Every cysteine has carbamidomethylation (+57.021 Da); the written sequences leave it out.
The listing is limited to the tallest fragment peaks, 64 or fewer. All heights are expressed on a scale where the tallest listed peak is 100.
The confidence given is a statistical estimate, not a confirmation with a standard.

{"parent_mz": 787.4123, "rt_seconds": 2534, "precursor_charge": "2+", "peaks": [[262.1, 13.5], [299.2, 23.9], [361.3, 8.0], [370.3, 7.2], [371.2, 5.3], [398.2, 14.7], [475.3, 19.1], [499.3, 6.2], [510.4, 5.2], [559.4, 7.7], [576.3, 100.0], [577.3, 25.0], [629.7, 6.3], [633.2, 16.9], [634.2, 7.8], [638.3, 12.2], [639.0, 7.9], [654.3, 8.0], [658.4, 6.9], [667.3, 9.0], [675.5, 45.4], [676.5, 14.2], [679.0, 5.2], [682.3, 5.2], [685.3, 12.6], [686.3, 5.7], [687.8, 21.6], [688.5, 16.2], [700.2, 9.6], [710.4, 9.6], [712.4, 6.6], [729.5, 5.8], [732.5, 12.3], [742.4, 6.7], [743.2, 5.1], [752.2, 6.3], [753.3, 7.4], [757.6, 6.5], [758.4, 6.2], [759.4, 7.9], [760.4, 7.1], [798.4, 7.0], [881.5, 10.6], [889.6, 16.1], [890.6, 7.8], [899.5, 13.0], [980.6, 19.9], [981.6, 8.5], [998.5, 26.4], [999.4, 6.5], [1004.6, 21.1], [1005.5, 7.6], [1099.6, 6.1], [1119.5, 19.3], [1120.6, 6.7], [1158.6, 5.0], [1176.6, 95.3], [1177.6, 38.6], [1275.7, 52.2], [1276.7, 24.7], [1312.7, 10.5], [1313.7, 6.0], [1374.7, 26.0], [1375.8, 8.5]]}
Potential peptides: {"AQVVGDDLTVTNVSR": "confident, 99%"}
Molecular formula: C65H112N20O25; Calculated monoisotopic mass: 1572.8107 Da; Share of listed intensity explained: 79%; Cleavages seen: 13 of 14; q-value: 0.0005; Protein match: phosphopyruvate hydratase (TCDM_04067, V5BRU1); Order taken from the database: S14-R15
Ions assigned:
ion	m/z
y5	576.3
y11	1176.6
y12	1275.7
y6	675.5
y11 M+1	1177.6
b10	998.5
y13	1374.7
y5 M+1	577.3
y12 M+1	1276.7
b3	299.2
y13++	687.8
y9	1004.6
y10	1119.5
y4	475.3
y8	889.6
b4	398.2
y6 M+1	676.5
y2	262.1
b9	899.5
b7	685.3
y12++	638.3
b9-H2O	881.5
b13	1312.7
b7-H2O	667.3
y13 M+1	1375.8
y3	361.3
y7-NH3	759.4
y8 M+1	890.6
y5-NH3	559.4
y9 M+1	1005.5
a4	370.3
b8	798.4
y6-NH3	658.4
y10 M+1	1120.6
b10 M+1	999.4
y14++	752.2
b11	1099.6
b13 M+1	1313.7
b7 M+1	686.3
y11-H2O	1158.6

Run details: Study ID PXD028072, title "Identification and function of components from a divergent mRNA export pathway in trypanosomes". The analysed material came from Trypanosoma cruzi Dm28c. Digested with trypsin. Source instrument: LTQ Orbitrap XL ETD. Expect fragment mass errors of up to 0.5 m/z.